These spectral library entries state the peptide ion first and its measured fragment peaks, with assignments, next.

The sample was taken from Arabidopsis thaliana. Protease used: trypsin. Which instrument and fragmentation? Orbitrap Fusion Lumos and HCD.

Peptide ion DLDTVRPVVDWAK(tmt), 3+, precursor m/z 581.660
110.071 | 15%
120.081 | 18%
133.061 | 5%
136.076 | 8%
141.102 | 4%
159.092 | 45% = imm W
169.134 | 5%
178.312 | 28%
183.113 | 6%
201.124 | 100% = a2
213.087 | 5%
217.082 | 4% = internal DT
229.118 | 17% = b2
230.171 | 21% = tag ion
248.181 | 12%
274.119 | 11%
292.690 | 8%
308.687 | 8% = y3-17(2+)
344.146 | 7% = b3
376.277 | 70% = y1
416.234 | 8%
427.182 | 5% = b4-18
445.194 | 4% = b4
446.312 | 4%
447.314 | 97% = y2
472.252 | 4% = internal DTVR
584.373 | 9%
597.335 | 5%
597.672 | 14%
598.379 | 4%
600.360 | 9% = y8(2+)
626.372 | 30%
633.393 | 34% = y3
649.894 | 10% = y9(2+)
658.033 | 5%
661.390 | 7%
668.375 | 4%
678.419 | 5%
678.904 | 4%
691.413 | 6% = y10-18(2+)
700.418 | 27% = y10(2+)
739.454 | 11%
748.419 | 24% = y4
755.452 | 7%
757.931 | 72% = y11(2+)
767.441 | 14%
796.479 | 5%
846.458 | 7%
847.484 | 6% = y5
865.499 | 10%
868.492 | 5% = a8
869.493 | 6%
882.468 | 20%
884.494 | 13%
896.484 | 12% = b8
967.558 | 10% = a9
995.554 | 10% = b9
1043.608 | 9% = y7
1047.560 | 6%
1110.578 | 42% = b10
1160.642 | 6%
1357.725 | 4%
1358.719 | 5%
1360.736 | 4%
ID confidence: confident, 99%

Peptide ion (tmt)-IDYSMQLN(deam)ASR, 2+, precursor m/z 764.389
175.119 | 10% = y1
178.305 | 10%
178.315 | 13%
187.144 | 4%
197.056 | 4%
215.066 | 15%
215.140 | 4%
230.170 | 39% = tag ion
245.125 | 3% = y2-17
247.108 | 4%
248.181 | 10%
270.109 | 5%
275.103 | 6%
280.093 | 4%
281.077 | 4%
288.120 | 6%
298.104 | 37%
298.177 | 14%
315.260 | 8% = a1
316.115 | 43%
333.189 | 58% = y3
341.146 | 4%
343.255 | 10% = b1
376.277 | 27%
383.194 | 6%
403.162 | 26%
408.247 | 4%
411.189 | 15%
429.199 | 10%
431.190 | 4% = y4-17
448.216 | 12% = y4
458.282 | 20% = b2
474.199 | 5%
475.346 | 8%
494.226 | 20%
495.210 | 5%
512.236 | 35%
530.247 | 11%
589.389 | 15%
621.345 | 4% = b3
625.321 | 8%
697.412 | 5%
708.379 | 8% = b4
718.432 | 5%
814.479 | 5%
815.484 | 100%
824.467 | 4%
834.473 | 4%
839.419 | 5% = b5
852.977 | 20%
886.522 | 46%
905.507 | 4%
909.518 | 4%
939.484 | 4% = a6
967.479 | 8% = b6
999.606 | 8%
1070.495 | 10% = y9
1080.558 | 4% = b7
1100.652 | 23%
1185.525 | 5% = y10
1186.548 | 10%
1195.590 | 13% = b8
1370.650 | 7%
1371.656 | 9%
ID confidence: confident, 99%

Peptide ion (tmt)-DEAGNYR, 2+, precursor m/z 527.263
110.071 | 43%
112.087 | 15% = imm R-17
116.071 | 7%
136.076 | 37% = imm Y
148.626 | 8%
148.635 | 10%
148.644 | 21%
148.653 | 13%
148.662 | 11%
158.093 | 22% = y1-17
175.119 | 71% = y1
175.157 | 9%
178.310 | 32%
210.088 | 57%
230.171 | 60% = tag ion
238.083 | 45%
248.181 | 27%
272.135 | 7%
273.213 | 12%
321.157 | 10% = y2-17
335.100 | 13%
338.184 | 8% = y2
345.198 | 72% = b1
353.110 | 26%
376.277 | 15%
379.705 | 25%
430.229 | 9%
442.802 | 7%
443.305 | 15%
459.240 | 11%
463.311 | 7%
474.241 | 20% = b2
495.749 | 18%
496.792 | 79%
518.757 | 10%
545.279 | 11% = b3
546.282 | 12%
580.287 | 15% = y5
581.288 | 20%
584.235 | 9%
589.357 | 9%
602.301 | 17% = b4
603.303 | 23%
661.330 | 7%
684.384 | 9%
685.374 | 8%
688.351 | 7% = a5
689.350 | 19%
701.396 | 43%
702.399 | 100%
704.343 | 8%
709.328 | 16% = y6
710.331 | 43%
716.344 | 27% = b5
717.346 | 43%
717.413 | 7%
817.428 | 21%
825.359 | 8%
835.450 | 12%
852.413 | 8%
880.392 | 8%
896.396 | 30%
897.399 | 60%
907.467 | 7%
ID confidence: confident, 99%